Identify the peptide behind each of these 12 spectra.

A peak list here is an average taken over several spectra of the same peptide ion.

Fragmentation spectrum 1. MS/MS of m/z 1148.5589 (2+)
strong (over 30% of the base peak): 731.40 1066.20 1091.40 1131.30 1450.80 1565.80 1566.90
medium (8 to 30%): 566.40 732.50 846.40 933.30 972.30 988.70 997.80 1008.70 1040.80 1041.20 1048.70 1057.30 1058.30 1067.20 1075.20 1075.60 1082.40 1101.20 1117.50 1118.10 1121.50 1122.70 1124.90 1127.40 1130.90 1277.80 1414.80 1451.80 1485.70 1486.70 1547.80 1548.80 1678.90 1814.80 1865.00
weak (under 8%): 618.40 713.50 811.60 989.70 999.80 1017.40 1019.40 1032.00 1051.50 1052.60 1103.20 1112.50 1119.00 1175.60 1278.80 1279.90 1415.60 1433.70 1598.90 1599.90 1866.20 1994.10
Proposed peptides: {"DTHKSEIAHRFKDLGEEHF": "99%"}
Source protein: Albumin (ALB, P02769)
Peak annotations:
1091.40,y18++
1565.80,b13+
1066.20,b18++
1566.90,b13+ 13C
1450.80,b12+
731.40,y6+
997.80,b17++
1451.80,b12+ 13C
846.40,y7+
1121.50,y9+
732.50,y6+ 13C
972.30,y16++
1678.90,b14+
1548.80,b13-NH3+
1277.80,y10+
1485.70,y12+
1414.80,y11+
1547.80,b13-H2O+
1040.80,y17++
1814.80,y15+
1122.70,y9+ 13C
1865.00,b16+
1486.70,y12+ 13C
618.40,y5+
1598.90,y13+
1278.80,y10+ 13C
1175.60,b10+
1994.10,b17+
1019.40,b9+
1866.20,b16+ 13C
811.60,b7+
713.50,y6-H2O+
1599.90,y13+ 13C
1433.70,b12-NH3+

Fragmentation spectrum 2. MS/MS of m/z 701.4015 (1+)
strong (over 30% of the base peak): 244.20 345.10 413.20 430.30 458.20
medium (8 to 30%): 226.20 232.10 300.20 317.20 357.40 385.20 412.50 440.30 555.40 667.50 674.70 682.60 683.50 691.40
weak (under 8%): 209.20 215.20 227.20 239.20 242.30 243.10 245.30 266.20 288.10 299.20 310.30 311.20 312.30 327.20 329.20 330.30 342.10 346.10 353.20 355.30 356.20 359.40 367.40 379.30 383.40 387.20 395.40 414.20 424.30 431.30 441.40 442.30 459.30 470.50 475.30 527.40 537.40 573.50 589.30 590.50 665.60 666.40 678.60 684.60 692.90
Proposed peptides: {"GACLLPK": "99%"}
Source protein: Albumin (ALB, P02769)
Peak annotations:
244.20,y2+
458.20,b5+
430.30,a5+
345.10,b4+
683.50,p-H2O+
226.20,y2-H2O+
440.30,b5-H2O+
317.20,a4+
357.40,y3+
232.10,b3+
555.40,b6+
459.30,b5+ 13C
441.40,b5-H2O+ 13C

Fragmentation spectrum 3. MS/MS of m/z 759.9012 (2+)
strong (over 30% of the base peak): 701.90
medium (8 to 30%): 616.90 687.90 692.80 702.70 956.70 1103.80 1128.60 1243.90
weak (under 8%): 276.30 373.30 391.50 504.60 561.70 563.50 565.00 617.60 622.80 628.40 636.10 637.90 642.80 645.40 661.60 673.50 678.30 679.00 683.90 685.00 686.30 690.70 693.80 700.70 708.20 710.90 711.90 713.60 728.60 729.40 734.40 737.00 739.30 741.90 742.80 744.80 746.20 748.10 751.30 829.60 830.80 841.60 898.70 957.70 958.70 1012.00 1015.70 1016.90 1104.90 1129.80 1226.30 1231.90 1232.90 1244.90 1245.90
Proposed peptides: {"FKDLGEEHFKGLV": "99%"}
Source protein: Albumin (ALB, P02769)
Peak annotations:
956.70,b8+
1128.60,y10+
692.80,b12-H2O++
1243.90,y11+
1103.80,b9+
700.70,y6+
391.50,b3+
1015.70,y9+
1244.90,y11+ 13C
751.30,p-H2O++
563.50,y5+
957.70,b8+ 13C
829.60,y7+
276.30,b2+
690.70,b6+
1104.90,b9+ 13C
1231.90,b10+
565.00,y10++
561.70,b5+
1232.90,b10+ 13C

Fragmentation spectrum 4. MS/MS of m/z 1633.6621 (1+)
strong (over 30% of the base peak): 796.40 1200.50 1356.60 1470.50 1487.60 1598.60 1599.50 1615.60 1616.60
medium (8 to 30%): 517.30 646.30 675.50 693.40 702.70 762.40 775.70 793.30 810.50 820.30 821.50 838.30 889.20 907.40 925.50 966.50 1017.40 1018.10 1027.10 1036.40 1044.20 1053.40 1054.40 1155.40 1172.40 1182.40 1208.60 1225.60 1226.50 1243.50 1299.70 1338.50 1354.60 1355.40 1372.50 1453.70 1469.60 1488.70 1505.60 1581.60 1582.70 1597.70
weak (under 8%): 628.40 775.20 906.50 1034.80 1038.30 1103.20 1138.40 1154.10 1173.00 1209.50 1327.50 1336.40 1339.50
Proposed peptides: {"YNGVFQECCQAEDK": "99%"}
Source protein: Albumin (ALB, P02769)
Peak annotations:
1616.60,p-NH3+
1615.60,p-H2O+
1487.60,b13+
1356.60,y12+
1200.50,y10+
1470.50,y13+
796.40,y7+
1243.50,b11+
925.50,y8+
1053.40,y9+
1488.70,b13+ 13C
1372.50,b12+
1469.60,b13-H2O+
693.40,y6+
1054.40,y9+ 13C
1354.60,b12-H2O+
1338.50,y12-H2O+
1172.40,b10+
907.40,y8-H2O+
1182.40,y10-H2O+
810.50,a7+
838.30,b7+
1299.70,y11+
820.30,b7-H2O+
1225.60,b11-H2O+
1339.50,y12-H2O+ 13C

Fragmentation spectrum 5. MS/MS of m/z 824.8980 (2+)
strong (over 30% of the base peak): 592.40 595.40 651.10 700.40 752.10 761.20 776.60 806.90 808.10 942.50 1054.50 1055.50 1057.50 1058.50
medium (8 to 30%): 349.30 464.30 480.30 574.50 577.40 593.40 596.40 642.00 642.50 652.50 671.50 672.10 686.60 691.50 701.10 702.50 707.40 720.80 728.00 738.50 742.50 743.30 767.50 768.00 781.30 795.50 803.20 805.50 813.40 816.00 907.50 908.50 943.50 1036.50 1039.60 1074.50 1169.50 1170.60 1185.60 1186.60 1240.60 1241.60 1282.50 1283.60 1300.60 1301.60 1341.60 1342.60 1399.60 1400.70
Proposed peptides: {"PPLTADFAEDKDVCK": "99%"}
Source protein: Albumin (ALB, P02769)
Peak annotations:
1057.50,b10+
595.40,b6+
776.60,y14++
1054.50,y9+
592.40,y5+
651.10,b12++
700.40,b13++
752.10,b14++
1058.50,b10+ 13C
942.50,b9+
1055.50,y9+ 13C
1300.60,b12+
464.30,y4+
816.00,p-H2O++
1185.60,b11+
349.30,y3+
596.40,b6+ 13C
1169.50,y10+
1399.60,b13+
707.40,y6+
1341.60,y12+
593.40,y5+ 13C
728.00,y13++
907.50,y8+
1240.60,y11+
1301.60,b12+ 13C
742.50,b7+
480.30,b5+
943.50,b9+ 13C
1400.70,b13+ 13C
1039.60,b10-H2O+
577.40,b6-H2O+
1186.60,b11+ 13C
1036.50,y9-H2O+
1170.60,y10+ 13C
671.50,y12++
1342.60,y12+ 13C
795.50,b8-H2O+
908.50,y8+ 13C
813.40,b8+
1241.60,y11+ 13C

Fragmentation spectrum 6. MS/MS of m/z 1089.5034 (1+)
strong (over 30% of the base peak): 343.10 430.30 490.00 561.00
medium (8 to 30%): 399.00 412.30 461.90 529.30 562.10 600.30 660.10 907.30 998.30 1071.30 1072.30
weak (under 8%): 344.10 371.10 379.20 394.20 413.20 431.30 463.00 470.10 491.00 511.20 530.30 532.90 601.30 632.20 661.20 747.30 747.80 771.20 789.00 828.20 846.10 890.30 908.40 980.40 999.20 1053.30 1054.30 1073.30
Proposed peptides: {"E[-18.0106]AC[+57.0215]FAVEGPK": "99%"}
Source protein: Albumin (ALB, P02769)
Peak annotations:
561.00,b5+
490.00,b4+
343.10,b3+
430.30,y4+
1071.30,p-H2O+
660.10,b6+
529.30,y5+
600.30,y6+
562.10,b5+ 13C
907.30,y8+
747.30,y7+
491.00,b4+ 13C
661.20,b6+ 13C
431.30,y4+ 13C
530.30,y5+ 13C
908.40,y8+ 13C
601.30,y6+ 13C

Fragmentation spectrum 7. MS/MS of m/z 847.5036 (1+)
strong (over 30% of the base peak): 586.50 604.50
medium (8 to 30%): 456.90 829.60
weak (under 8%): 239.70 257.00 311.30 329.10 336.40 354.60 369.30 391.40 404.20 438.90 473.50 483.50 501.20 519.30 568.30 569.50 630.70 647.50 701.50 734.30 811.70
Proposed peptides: {"LSQKFPK": "99%"}
Peak annotations:
604.50,b5+
586.50,b5-H2O+
829.60,p-H2O+
519.30,y4+

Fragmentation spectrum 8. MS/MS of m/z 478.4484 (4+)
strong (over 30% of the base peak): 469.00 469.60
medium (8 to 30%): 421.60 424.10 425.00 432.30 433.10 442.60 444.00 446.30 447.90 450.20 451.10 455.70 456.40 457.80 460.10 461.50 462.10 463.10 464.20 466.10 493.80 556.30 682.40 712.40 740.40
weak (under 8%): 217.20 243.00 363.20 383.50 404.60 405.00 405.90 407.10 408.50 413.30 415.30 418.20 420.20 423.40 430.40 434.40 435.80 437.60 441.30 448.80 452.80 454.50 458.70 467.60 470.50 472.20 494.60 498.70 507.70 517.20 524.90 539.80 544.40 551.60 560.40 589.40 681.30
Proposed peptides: {"C[+39.9949]C[+57.0215]AADDKEAC[+57.0215]FAVEGPK": "90%"}
Source protein: Albumin (ALB, P02769)
Peak annotations:
446.30,b4+
493.80,b9-H2O++

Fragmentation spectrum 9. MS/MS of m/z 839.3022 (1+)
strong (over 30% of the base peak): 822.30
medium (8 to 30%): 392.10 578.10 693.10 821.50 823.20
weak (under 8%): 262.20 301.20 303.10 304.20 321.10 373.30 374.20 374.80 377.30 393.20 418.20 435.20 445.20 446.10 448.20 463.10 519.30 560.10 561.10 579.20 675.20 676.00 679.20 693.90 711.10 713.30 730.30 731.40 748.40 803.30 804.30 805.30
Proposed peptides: {"C[+57.0215]C[+57.0215]AADDK": "99%"}
Source protein: Albumin (ALB, P02769)
Peak annotations:
822.30,p-NH3+
578.10,b5+
693.10,b6+
392.10,b3+
675.20,b6-H2O+
448.20,y4+
693.90,b6+ 13C
579.20,b5+ 13C
393.20,b3+ 13C

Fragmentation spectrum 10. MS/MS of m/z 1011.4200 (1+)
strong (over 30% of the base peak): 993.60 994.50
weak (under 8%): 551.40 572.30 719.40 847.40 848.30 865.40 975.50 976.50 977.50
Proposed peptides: {"QNCDQFEK": "90%"}
Source protein: Albumin (ALB, P02769)
Peak annotations:
994.50,p-NH3+
993.60,p-H2O+
551.40,y4+

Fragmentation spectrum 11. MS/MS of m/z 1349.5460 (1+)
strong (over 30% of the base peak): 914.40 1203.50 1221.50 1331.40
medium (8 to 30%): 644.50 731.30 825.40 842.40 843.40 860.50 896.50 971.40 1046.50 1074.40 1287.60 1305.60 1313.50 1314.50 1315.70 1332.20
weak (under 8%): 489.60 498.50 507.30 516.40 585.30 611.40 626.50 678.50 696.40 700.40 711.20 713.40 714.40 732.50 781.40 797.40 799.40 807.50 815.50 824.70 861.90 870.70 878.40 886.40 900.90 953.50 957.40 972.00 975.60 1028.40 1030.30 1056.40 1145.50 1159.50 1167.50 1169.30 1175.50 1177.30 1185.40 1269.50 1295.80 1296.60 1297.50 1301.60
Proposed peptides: {"TCVADESHAGCEK": "99%"}
Source protein: Albumin (ALB, P02769)
Peak annotations:
1331.40,p-H2O+
1203.50,b12+
914.40,b9+
860.50,y8+
1074.40,b11+
843.40,b8+
842.40,y8-H2O+
731.30,y7+
971.40,b10+
825.40,b8-H2O+
896.50,b9-H2O+
644.50,y6+
1046.50,y10+ or a11+

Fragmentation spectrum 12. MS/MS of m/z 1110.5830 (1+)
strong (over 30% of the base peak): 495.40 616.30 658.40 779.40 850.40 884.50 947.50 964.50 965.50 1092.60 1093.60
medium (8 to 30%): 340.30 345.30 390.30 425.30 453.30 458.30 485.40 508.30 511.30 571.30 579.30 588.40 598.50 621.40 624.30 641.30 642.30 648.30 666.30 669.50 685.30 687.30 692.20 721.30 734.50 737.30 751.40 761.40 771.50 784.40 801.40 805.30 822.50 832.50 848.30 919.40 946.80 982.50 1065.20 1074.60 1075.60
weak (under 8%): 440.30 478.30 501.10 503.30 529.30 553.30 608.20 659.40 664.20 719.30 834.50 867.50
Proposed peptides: {"PELLYYANK": "99%"}
Source protein: Albumin (ALB, P02769)
Peak annotations:
1093.60,p-NH3+
779.40,b6+
884.50,y7+
850.40,b7+
1092.60,p-H2O+
495.40,y4+
658.40,y5+
616.30,b5+
964.50,b8+
947.50,b8-NH3+
771.50,y6+
751.40,a6+
832.50,b7-H2O+
822.50,a7+
588.40,a5+
453.30,b4+
340.30,b3+
761.40,b6-H2O+
425.30,a4+
659.40,y5+ 13C

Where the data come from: Species: Bos taurus. Fragmentation was carried out by CID. Fragments were measured at unit resolution, so match them within 0.5 m/z.